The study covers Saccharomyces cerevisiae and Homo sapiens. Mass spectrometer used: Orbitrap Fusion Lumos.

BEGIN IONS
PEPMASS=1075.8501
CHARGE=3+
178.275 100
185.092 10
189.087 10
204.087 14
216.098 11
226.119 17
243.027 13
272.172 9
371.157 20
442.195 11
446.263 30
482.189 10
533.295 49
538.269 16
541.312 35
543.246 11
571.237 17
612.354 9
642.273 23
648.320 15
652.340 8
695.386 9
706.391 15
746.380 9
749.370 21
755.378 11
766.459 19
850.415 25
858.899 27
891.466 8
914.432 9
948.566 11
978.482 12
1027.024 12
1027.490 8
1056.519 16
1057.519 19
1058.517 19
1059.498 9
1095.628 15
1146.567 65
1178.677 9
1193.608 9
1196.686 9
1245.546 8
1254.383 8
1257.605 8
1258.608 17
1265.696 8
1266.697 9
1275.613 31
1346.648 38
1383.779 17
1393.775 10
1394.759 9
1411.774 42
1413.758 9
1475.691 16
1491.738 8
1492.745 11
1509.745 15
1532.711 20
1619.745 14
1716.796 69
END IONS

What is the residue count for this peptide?
Residues: 30.

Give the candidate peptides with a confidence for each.
1. STPVRPKS[+79.9663]LFTSQPSGEAEAPQTTDSPTTK (0.95)

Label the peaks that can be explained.
y4 = 446.26, y5 = 533.30, y6 = 648.32, y7 = 749.37, y8 = 850.42, y9 = 978.48, y10(2+) = 538.27, y11 = 1146.57, y12 = 1275.61, y13 = 1346.65, y14 = 1475.69, y15 = 1532.71, y16 = 1619.75, y17 = 1716.80, y17(2+) = 858.90, b2 = 189.09, b5 = 541.31, b7 = 766.46, b10 = 1193.61, b13 = 1509.75, b13(2+) = 755.38, y10-H2O = 1057.52, y12-H2O = 1257.61, b9-H3PO4 = 948.57, b10-H3PO4 = 1095.63, b11-H3PO4 = 1196.69, b13-H3PO4 = 1411.77, b13-H2O = 1491.74, b13-H3PO4(2+) = 706.39, b13-H2O(2+) = 746.38, b17-H3PO4(2+) = 891.47, b20-H3PO4(2+) = 1027.02, internal-PS = 185.09, internal-SQ = 216.10, internal-QP = 226.12, internal-PSGE = 371.16, internal-PSGEA = 442.20, internal-PQTTD = 543.25, internal-PSGEAE = 571.24, y10-H2O isotope = 1058.52, b13-H2O isotope = 1492.75

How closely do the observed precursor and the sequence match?
The mass error is +1.4 ppm, as the calculated m/z is 1075.8486.